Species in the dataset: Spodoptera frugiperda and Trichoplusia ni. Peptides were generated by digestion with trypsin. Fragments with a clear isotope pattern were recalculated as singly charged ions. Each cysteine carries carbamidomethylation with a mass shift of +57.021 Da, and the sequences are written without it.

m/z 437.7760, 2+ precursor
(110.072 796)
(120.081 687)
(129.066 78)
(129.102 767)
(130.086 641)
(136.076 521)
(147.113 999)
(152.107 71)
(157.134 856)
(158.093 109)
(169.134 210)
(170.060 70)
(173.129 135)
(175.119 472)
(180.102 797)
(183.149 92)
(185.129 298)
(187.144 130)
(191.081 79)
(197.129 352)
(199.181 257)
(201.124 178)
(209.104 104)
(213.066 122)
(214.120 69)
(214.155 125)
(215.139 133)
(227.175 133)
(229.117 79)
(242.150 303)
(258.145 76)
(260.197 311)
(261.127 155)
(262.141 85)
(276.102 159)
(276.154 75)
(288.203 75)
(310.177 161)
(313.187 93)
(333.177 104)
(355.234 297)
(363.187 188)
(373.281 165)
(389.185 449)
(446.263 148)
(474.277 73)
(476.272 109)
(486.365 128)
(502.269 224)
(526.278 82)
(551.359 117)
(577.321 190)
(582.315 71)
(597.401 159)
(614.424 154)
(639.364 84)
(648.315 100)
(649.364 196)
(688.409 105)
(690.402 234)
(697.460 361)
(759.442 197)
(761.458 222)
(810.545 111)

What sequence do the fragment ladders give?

A precursor at m/z 437.7760 with charge 2+ means a neutral mass of 873.537 Da.

y-ion series, C-terminus onward, starting at 19.018 (water plus a proton):
y1 147.113: +128.095 = K
y2 260.197: +113.084 = L/I
y3 373.281: +113.084 = L/I
y4 486.365: +113.084 = L/I
y5 614.424: +128.059 = Q
y6 761.458: +147.034 = M(+15.99)
Delta mass, final y ion to intact peptide (MH+): 113.09 = L/I

The b-ion series, read from the N-terminus, with a start of 1.007 (one proton):
b2 261.127: +260.120 = a gap that fits L/I + M(+15.99), or P + Y (order open)
b3 389.185: +128.058 = Q
b4 502.269: +113.084 = L/I
MH+ less water exceeds the last b ion by 354.27, corresponding to an unresolved gap

The peptide comes out as LM[Oxidation]QLLIK, calculated mass 873.536 Da. Caveat: nothing in these steps tells L from I.

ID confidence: 0.99
Labelled peaks:
129.10,y(1)-H2O
130.09,y(1)-NH3
147.11,y(1)
197.13,b(2)-CH4SO
260.20,y(2)
261.13,b(2)
355.23,QLL internal
373.28,y(3)
389.19,b(3)
474.28,a(4)
486.37,y(4)
502.27,b(4)
551.36,b(5)-CH4SO
597.40,y(5)-NH3
614.42,y(5)
697.46,y(6)-CH4SO
761.46,y(6)